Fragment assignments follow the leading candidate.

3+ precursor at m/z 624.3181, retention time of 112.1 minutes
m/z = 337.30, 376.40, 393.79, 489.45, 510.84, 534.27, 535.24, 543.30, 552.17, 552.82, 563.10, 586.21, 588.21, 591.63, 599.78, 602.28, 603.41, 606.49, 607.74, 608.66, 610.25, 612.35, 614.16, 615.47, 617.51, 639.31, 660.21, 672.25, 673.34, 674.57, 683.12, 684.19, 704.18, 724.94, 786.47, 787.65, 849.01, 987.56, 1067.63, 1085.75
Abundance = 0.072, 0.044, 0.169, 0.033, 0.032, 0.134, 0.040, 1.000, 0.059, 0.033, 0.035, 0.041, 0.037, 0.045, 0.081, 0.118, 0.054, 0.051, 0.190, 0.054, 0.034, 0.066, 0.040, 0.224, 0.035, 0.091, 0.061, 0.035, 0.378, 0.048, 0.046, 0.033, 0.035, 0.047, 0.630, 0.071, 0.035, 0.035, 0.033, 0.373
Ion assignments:
  552.17 y4+
  639.31 y5+ +S
  599.78 y10++
  602.28 b4+
  673.34 b5+ +A
  849.01 b14++
  607.74 b10-H2O++
  393.79 y6++ or b6++
  543.30 y9++ or b9++
  786.47 y6+ or b6+
  1085.75 b9+ or y9+
  603.41 b4+ isotope
Match: (tmt)-ATEAALPDSFSFETR (very likely, 90%)
Modifications: a TMT 6/10/11-plex tag on the N-terminus
Chemical formula: C80[13C]4H128N19[15N]O28
Calculated mass: 1869.9311 Da
Error: +0.7 ppm
Bond coverage: 5 of 14
Species: Paratrimastix pyriformis
Stretches of unproven order: A1-A4, L6-F10, F12-T14

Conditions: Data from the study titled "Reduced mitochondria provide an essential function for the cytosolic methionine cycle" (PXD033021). The biological source of the sample is Paratrimastix pyriformis. Sample conditions: material: cells; tmt channels: differential centrifugation subcellular fractions (LOPIT). The enzyme used for digestion was trypsin. Run on Orbitrap Fusion, fragmented with CID. MS2 resolution: low (0.5 m/z tolerance).